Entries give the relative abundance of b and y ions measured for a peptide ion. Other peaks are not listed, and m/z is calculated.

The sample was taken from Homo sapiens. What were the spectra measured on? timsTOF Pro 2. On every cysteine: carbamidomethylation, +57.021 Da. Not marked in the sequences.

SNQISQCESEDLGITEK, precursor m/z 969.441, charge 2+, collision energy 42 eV
<peaks>
m/z: 276.155 | I: 606 (y(2))
m/z: 330.141 | I: 1000 (b(3))
m/z: 377.203 | I: 792 (y(3))
m/z: 443.225 | I: 431 (b(4))
m/z: 490.287 | I: 505 (y(4))
m/z: 547.309 | I: 862 (y(5))
m/z: 658.315 | I: 548 (b(6))
m/z: 660.393 | I: 724 (y(6))
m/z: 775.420 | I: 867 (y(7))
m/z: 904.462 | I: 372 (y(8))
m/z: 947.389 | I: 340 (b(8))
m/z: 991.494 | I: 277 (y(9))
m/z: 1034.421 | I: 606 (b(9))
m/z: 1120.537 | I: 447 (y(10))
m/z: 1280.568 | I: 394 (y(11))
m/z: 1495.658 | I: 479 (y(13))
</peaks>

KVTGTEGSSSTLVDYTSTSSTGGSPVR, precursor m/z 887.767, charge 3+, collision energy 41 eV
<peaks>
m/z: 371.240 | I: 625 (y(3))
m/z: 386.240 | I: 430 (b(4))
m/z: 458.272 | I: 315 (y(4))
m/z: 487.287 | I: 630 (b(5))
m/z: 515.294 | I: 550 (y(5))
m/z: 518.257 | I: 815 (y(11) 2+)
m/z: 572.315 | I: 670 (y(6))
m/z: 624.328 | I: 515 (b(13) 2+)
m/z: 673.352 | I: 675 (b(7))
m/z: 673.363 | I: 595 (y(7))
m/z: 681.841 | I: 590 (b(14) 2+)
m/z: 760.384 | I: 575 (b(8))
m/z: 760.395 | I: 615 (y(8))
m/z: 763.373 | I: 665 (b(15) 2+)
m/z: 813.896 | I: 270 (b(16) 2+)
m/z: 813.902 | I: 680 (y(16) 2+)
m/z: 847.416 | I: 505 (b(9))
m/z: 847.427 | I: 1000 (y(9))
m/z: 934.448 | I: 660 (b(10))
m/z: 948.474 | I: 565 (y(10))
m/z: 1035.495 | I: 595 (b(11))
m/z: 1035.506 | I: 300 (y(11))
m/z: 1045.492 | I: 540 (b(21) 2+)
m/z: 1136.554 | I: 405 (y(12))
m/z: 1138.530 | I: 715 (y(23) 2+)
m/z: 1148.579 | I: 455 (b(12))
m/z: 1299.618 | I: 465 (y(13))
m/z: 1525.738 | I: 510 (b(15))
</peaks>

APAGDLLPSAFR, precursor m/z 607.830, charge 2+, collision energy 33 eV
<peaks>
m/z: 297.156 | I: 354 (b(4))
m/z: 412.183 | I: 15 (b(5))
m/z: 480.257 | I: 152 (y(4))
m/z: 525.267 | I: 131 (b(6))
m/z: 577.309 | I: 1000 (y(5))
m/z: 638.351 | I: 324 (b(7))
m/z: 690.393 | I: 238 (y(6))
m/z: 803.477 | I: 223 (y(7))
m/z: 893.473 | I: 235 (b(10))
m/z: 918.504 | I: 156 (y(8))
m/z: 975.526 | I: 272 (y(9))
m/z: 1040.541 | I: 117 (b(11))
m/z: 1046.563 | I: 244 (y(10))
m/z: 1143.616 | I: 108 (y(11))
</peaks>

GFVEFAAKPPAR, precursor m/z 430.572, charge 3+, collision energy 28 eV
<peaks>
m/z: 304.166 | I: 176 (b(3))
m/z: 343.209 | I: 197 (y(3))
m/z: 355.719 | I: 521 (y(7) 2+)
m/z: 429.253 | I: 264 (y(8) 2+)
m/z: 440.262 | I: 1000 (y(4))
m/z: 493.775 | I: 269 (y(9) 2+)
m/z: 543.309 | I: 293 (y(10) 2+)
m/z: 568.357 | I: 191 (y(5))
m/z: 580.277 | I: 70 (b(5))
m/z: 639.394 | I: 584 (y(6))
m/z: 710.431 | I: 335 (y(7))
m/z: 857.499 | I: 195 (y(8))
m/z: 947.499 | I: 129 (b(9))
m/z: 986.542 | I: 140 (y(9))
</peaks>

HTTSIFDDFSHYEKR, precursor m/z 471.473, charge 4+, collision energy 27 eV
<peaks>
m/z: 303.214 | I: 845 (y(2))
m/z: 410.209 | I: 601 (y(6) 2+)
m/z: 427.194 | I: 431 (b(4))
m/z: 459.204 | I: 366 (b(8) 2+)
m/z: 483.743 | I: 531 (y(7) 2+)
m/z: 540.278 | I: 1000 (b(5))
m/z: 541.257 | I: 431 (y(8) 2+)
m/z: 576.254 | I: 375 (b(10) 2+)
m/z: 595.320 | I: 414 (y(4))
m/z: 598.770 | I: 466 (y(9) 2+)
m/z: 672.304 | I: 581 (y(10) 2+)
m/z: 732.379 | I: 355 (y(5))
m/z: 819.411 | I: 311 (y(6))
m/z: 966.479 | I: 460 (y(7))
m/z: 1064.468 | I: 375 (b(9))
m/z: 1081.506 | I: 276 (y(8))
</peaks>

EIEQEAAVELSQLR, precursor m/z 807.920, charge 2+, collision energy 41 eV
<peaks>
m/z: 288.203 | I: 544 (y(2))
m/z: 372.177 | I: 390 (b(3))
m/z: 416.262 | I: 967 (y(3))
m/z: 500.235 | I: 596 (b(4))
m/z: 503.294 | I: 789 (y(4))
m/z: 616.378 | I: 517 (y(5))
m/z: 629.278 | I: 465 (b(5))
m/z: 700.315 | I: 1000 (b(6))
m/z: 745.420 | I: 817 (y(6))
m/z: 771.352 | I: 296 (b(7))
m/z: 844.489 | I: 873 (y(7))
m/z: 870.420 | I: 56 (b(8))
m/z: 915.526 | I: 901 (y(8))
m/z: 986.563 | I: 568 (y(9))
m/z: 999.463 | I: 507 (b(9))
m/z: 1115.605 | I: 371 (y(10))
m/z: 1243.664 | I: 652 (y(11))
</peaks>

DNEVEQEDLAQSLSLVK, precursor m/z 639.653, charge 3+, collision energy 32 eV
<peaks>
m/z: 446.297 | I: 219 (y(4))
m/z: 646.413 | I: 630 (y(6))
m/z: 774.472 | I: 856 (y(7))
m/z: 779.920 | I: 1000 (y(14) 2+)
m/z: 845.509 | I: 671 (y(8))
m/z: 958.593 | I: 815 (y(9))
m/z: 959.359 | I: 651 (b(8))
</peaks>

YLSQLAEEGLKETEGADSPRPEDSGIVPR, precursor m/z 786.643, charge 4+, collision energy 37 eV
<peaks>
m/z: 277.155 | I: 316 (b(2))
m/z: 364.187 | I: 99 (b(3))
m/z: 492.245 | I: 501 (b(4))
m/z: 628.378 | I: 141 (y(6))
m/z: 676.366 | I: 282 (b(6))
m/z: 712.860 | I: 1000 (y(13) 2+)
m/z: 731.875 | I: 292 (b(13) 2+)
m/z: 748.379 | I: 345 (y(14) 2+)
m/z: 776.889 | I: 418 (y(15) 2+)
m/z: 860.425 | I: 324 (b(16) 2+)
m/z: 891.935 | I: 209 (y(17) 2+)
m/z: 956.456 | I: 548 (y(18) 2+)
m/z: 969.500 | I: 232 (y(9))
</peaks>

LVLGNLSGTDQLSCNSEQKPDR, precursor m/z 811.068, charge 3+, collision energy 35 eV
<peaks>
m/z: 213.160 | I: 645 (b(2))
m/z: 326.244 | I: 468 (b(3))
m/z: 387.199 | I: 375 (y(3))
m/z: 497.308 | I: 415 (b(5))
m/z: 515.294 | I: 673 (y(4))
m/z: 610.392 | I: 407 (b(6))
m/z: 610.770 | I: 492 (y(10) 2+)
m/z: 643.352 | I: 682 (y(5))
m/z: 731.341 | I: 1000 (y(12) 2+)
m/z: 859.427 | I: 561 (y(7))
m/z: 867.889 | I: 508 (y(15) 2+)
m/z: 911.405 | I: 508 (y(16) 2+)
m/z: 1024.969 | I: 698 (y(18) 2+)
m/z: 1053.479 | I: 552 (y(19) 2+)
m/z: 1110.021 | I: 573 (y(20) 2+)
m/z: 1220.532 | I: 290 (y(10))
m/z: 1333.616 | I: 270 (y(11))
</peaks>

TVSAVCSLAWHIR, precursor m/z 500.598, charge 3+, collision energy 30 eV
<peaks>
m/z: 288.203 | I: 403 (y(2))
m/z: 425.262 | I: 410 (y(3))
m/z: 521.766 | I: 839 (y(8) 2+)
m/z: 611.341 | I: 464 (y(4))
m/z: 650.335 | I: 491 (y(11) 2+)
m/z: 682.378 | I: 420 (y(5))
m/z: 795.462 | I: 1000 (y(6))
m/z: 882.494 | I: 457 (y(7))
m/z: 1042.525 | I: 450 (y(8))
</peaks>

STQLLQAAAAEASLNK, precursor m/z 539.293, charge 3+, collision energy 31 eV
<peaks>
m/z: 261.156 | I: 363 (y(2))
m/z: 317.146 | I: 268 (b(3))
m/z: 366.698 | I: 283 (y(7) 2+)
m/z: 374.240 | I: 458 (y(3))
m/z: 402.217 | I: 536 (y(8) 2+)
m/z: 430.230 | I: 303 (b(4))
m/z: 461.272 | I: 226 (y(4))
m/z: 532.309 | I: 470 (y(5))
m/z: 543.314 | I: 577 (b(5))
m/z: 661.352 | I: 735 (y(6))
m/z: 671.372 | I: 322 (b(6))
m/z: 714.396 | I: 301 (y(14) 2+)
m/z: 732.389 | I: 1000 (y(7))
m/z: 742.409 | I: 420 (b(7))
m/z: 803.426 | I: 854 (y(8))
m/z: 813.446 | I: 354 (b(8))
m/z: 874.463 | I: 336 (y(9))
m/z: 945.500 | I: 274 (y(10))
</peaks>

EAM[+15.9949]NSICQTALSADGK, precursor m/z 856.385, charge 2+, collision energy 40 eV
<peaks>
m/z: 319.161 | I: 698 (y(3))
m/z: 348.122 | I: 604 (b(3))
m/z: 390.198 | I: 759 (y(4))
m/z: 477.230 | I: 939 (y(5))
m/z: 549.197 | I: 315 (b(5))
m/z: 590.314 | I: 1000 (y(6))
m/z: 661.352 | I: 349 (y(7))
m/z: 662.281 | I: 349 (b(6))
m/z: 762.399 | I: 293 (y(8))
m/z: 890.458 | I: 409 (y(9))
m/z: 950.371 | I: 384 (b(8))
m/z: 1050.488 | I: 271 (y(10))
m/z: 1163.573 | I: 535 (y(11))
m/z: 1250.604 | I: 86 (y(12))
m/z: 1364.647 | I: 271 (y(13))
</peaks>

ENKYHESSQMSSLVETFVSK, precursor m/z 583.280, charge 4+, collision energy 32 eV
<peaks>
m/z: 444.696 | I: 805 (b(7) 2+)
m/z: 480.282 | I: 732 (y(4))
m/z: 535.251 | I: 492 (b(4))
m/z: 552.241 | I: 916 (b(9) 2+)
m/z: 581.329 | I: 1000 (y(5))
m/z: 678.347 | I: 570 (y(12) 2+)
m/z: 710.372 | I: 480 (y(6))
m/z: 761.336 | I: 883 (b(13) 2+)
m/z: 801.353 | I: 402 (b(6))
m/z: 809.440 | I: 575 (y(7))
m/z: 810.870 | I: 983 (b(14) 2+)
m/z: 922.524 | I: 503 (y(8))
m/z: 999.449 | I: 682 (b(17) 2+)
m/z: 1096.589 | I: 425 (y(10))
m/z: 1103.475 | I: 547 (b(9))
m/z: 1227.629 | I: 279 (y(11))
</peaks>

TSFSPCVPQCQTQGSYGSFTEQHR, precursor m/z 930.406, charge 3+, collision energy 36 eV
<peaks>
m/z: 336.155 | I: 134 (b(3))
m/z: 423.187 | I: 716 (b(4))
m/z: 606.276 | I: 592 (y(10) 2+)
m/z: 779.339 | I: 637 (b(7))
m/z: 817.395 | I: 488 (y(6))
m/z: 876.392 | I: 438 (b(8))
m/z: 904.427 | I: 433 (y(7))
m/z: 957.413 | I: 592 (y(16) 2+)
m/z: 961.449 | I: 995 (y(8))
m/z: 1005.940 | I: 1000 (y(17) 2+)
m/z: 1135.489 | I: 557 (y(19) 2+)
m/z: 1184.016 | I: 687 (y(20) 2+)
m/z: 1301.066 | I: 343 (y(22) 2+)
</peaks>